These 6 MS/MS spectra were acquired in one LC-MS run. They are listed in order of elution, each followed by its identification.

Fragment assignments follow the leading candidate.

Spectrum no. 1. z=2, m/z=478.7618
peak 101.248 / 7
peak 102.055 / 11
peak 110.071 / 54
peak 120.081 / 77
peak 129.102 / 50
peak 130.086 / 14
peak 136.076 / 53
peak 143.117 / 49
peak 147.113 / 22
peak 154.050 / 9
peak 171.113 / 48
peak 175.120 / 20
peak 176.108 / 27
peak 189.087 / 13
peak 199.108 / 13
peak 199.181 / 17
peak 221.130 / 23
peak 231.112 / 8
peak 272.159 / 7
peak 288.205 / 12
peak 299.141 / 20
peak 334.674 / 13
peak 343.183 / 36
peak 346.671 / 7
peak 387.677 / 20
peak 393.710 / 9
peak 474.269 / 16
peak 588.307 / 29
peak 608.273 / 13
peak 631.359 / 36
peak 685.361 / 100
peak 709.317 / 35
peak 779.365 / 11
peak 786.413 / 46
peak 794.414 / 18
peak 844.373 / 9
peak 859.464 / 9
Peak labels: immonium E 102.055; a2 143.117; b2 171.113; y1 175.120; internal-TP 199.108; b3 272.159; y2 288.205; y6-NH3++ 334.674; y6++ 343.183; y7++ 393.710; y4 474.269; y5 588.307; y6 685.361; y7 786.413
Likeliest peptide: AVTPNGEIR
Estimated confidence: 99%
Close rivals: none in contention
Backbone bonds with an ion: 6 of 8
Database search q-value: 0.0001
From protein: Arf-GAP with Rho-GAP domain, ANK repeat and PH domain-containing protein 1 (Arap1, Q4LDD4)

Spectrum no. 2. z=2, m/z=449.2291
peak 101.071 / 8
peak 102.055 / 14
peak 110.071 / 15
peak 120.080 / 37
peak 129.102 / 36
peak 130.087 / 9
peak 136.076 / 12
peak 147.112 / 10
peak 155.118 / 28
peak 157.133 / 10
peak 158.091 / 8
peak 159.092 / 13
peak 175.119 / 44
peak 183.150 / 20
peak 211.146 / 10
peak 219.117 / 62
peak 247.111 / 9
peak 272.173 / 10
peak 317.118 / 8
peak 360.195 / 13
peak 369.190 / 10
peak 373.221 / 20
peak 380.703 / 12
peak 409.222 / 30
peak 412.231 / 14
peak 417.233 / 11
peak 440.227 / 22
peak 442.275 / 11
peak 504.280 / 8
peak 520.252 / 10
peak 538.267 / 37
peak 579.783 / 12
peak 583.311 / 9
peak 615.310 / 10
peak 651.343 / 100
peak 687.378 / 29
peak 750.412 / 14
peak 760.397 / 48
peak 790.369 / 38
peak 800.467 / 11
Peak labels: immonium E 102.055; immonium Y 136.076; y1-NH3 158.091; y1 175.119; a2 219.117; b2 247.111; b3 360.195; y3 409.222; precursor-CH4SO++ 417.233; precursor-H2O++ 440.227; y4-H2O 520.252; y4 538.267; y5 651.343; y6 750.412
Likeliest peptide: M[Oxidation]VLEYAR
Estimated confidence: 99%
Close rivals: none in contention
Backbone bonds with an ion: 5 of 6
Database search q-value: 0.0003
From protein: Beta-hexosaminidase subunit beta (Hexb, P20060)

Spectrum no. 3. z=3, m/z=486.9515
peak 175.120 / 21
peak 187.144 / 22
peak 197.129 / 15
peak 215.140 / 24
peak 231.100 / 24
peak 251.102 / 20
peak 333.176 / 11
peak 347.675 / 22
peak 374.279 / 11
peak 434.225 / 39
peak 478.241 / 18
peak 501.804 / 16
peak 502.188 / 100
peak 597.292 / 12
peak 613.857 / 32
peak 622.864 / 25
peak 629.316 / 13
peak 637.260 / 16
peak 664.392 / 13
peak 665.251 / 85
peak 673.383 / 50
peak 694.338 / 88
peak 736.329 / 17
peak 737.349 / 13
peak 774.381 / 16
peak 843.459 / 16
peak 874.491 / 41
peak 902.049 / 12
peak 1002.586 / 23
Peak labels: a2 187.144; b2-H2O 197.129; b2 215.140; y3 374.279; y8++ 501.804; y10-H2O++ 613.857; y10++ 622.864; y11-H2O++ 664.392; y11++ 673.383; b7 843.459; y7 874.491; y8 1002.586
Likeliest peptide: ITELKEEIEVKK
Estimated confidence: 99%
Close rivals: none in contention
Backbone bonds with an ion: 6 of 11
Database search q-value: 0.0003
From protein: Prefoldin subunit 4 (Pfdn4, Q3UWL8)
Further peaks fit a co-eluting peptide: DRDDYVPYTGEK (3+), giving y3 333.176; y4 434.225; b4 502.188; y5 597.292; b5 665.251

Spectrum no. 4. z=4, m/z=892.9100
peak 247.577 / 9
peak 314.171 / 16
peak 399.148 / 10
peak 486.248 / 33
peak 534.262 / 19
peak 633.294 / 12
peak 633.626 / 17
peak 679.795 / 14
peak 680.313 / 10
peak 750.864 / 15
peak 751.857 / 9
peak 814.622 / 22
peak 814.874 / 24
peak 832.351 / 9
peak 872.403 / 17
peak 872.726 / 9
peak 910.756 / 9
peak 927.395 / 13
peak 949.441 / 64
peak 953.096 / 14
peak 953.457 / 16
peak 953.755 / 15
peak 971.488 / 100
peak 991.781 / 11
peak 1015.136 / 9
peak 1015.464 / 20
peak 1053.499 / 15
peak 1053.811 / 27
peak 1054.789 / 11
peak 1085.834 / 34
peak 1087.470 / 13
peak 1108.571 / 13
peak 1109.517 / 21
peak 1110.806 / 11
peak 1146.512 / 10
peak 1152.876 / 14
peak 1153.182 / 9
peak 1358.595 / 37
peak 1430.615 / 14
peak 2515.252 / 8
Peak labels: b3 314.171; internal-PDAD 399.148; y9++ 486.248; y5 534.262; y17+++ 633.294; y17+++ isotope 633.626; y13++ 750.864; y29++++ 814.622; y29++++ isotope 814.874; y15++ 872.403; y17++ 949.441; y25+++ 953.096; y9 971.488; y27+++ 1015.136; y27+++ isotope 1015.464; y29+++ 1085.834; y30+++ 1109.517
Likeliest peptide: LEAPDADELPRSDFDPGQDTYQHPPKDSSGQR
Estimated confidence: 90%
Close rivals: none in contention
Backbone bonds with an ion: 9 of 31
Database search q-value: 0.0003
From protein: Aconitate hydratase, mitochondrial (Aco2, Q99KI0)

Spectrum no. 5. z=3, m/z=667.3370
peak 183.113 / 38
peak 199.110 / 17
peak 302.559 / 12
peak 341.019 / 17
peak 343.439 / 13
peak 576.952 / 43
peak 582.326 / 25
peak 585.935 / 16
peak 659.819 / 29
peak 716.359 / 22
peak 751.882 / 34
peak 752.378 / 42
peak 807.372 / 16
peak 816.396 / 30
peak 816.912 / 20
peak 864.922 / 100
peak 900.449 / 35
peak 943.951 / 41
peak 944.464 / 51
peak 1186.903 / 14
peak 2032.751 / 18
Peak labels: b2-H2O 183.113; y14+++ 576.952; y10++ 659.819; y11++ 716.359; y12++ 751.882; y12++ isotope 752.378; y13++ 816.396; y14++ 864.922; y15++ 900.449; y16++ 943.951
Likeliest peptide: LSAPEALTEEEQEELRR
Estimated confidence: 90%
Close rivals: none in contention
Backbone bonds with an ion: 7 of 16
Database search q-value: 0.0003
From protein: Tumor protein D52 (Tpd52, Q62393)

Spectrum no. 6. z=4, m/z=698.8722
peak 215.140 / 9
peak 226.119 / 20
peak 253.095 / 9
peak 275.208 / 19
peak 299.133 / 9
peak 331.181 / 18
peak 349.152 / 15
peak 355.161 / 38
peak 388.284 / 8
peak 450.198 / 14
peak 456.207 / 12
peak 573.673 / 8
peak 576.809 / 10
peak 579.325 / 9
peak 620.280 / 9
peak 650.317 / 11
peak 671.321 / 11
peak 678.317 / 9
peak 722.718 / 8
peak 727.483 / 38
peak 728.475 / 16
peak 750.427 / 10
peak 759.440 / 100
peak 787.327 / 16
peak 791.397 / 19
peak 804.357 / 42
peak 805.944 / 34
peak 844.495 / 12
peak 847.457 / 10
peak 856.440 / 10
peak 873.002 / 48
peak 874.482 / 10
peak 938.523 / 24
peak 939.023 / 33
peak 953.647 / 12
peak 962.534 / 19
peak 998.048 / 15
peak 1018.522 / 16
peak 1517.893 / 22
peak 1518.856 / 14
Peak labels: internal-PQ 226.119; y2 275.208; b3 349.152; internal-PQE 355.161; b4 450.198; internal-TPQE 456.207; y6 727.483; y13-H2O++ 750.427; y13++ 759.440; b7-NH3 787.327; b7 804.357; y15++ 844.495; y16++ 873.002; y17++ 938.523; y17++ isotope 939.023; y8 953.647; y13 1517.893
Likeliest peptide: NAYTPQEIMGGIPNSEHLLPELLKK
Estimated confidence: 90%
Close rivals: none in contention
Backbone bonds with an ion: 10 of 24
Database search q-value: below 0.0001
From protein: N-acetylgalactosamine-6-sulfatase (Galns, Q571E4)

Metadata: The sample originates from Mus musculus. Peptides were produced with trypsin as the protease. Precursors were fragmented using HCD; instrument: Orbitrap Exploris 480.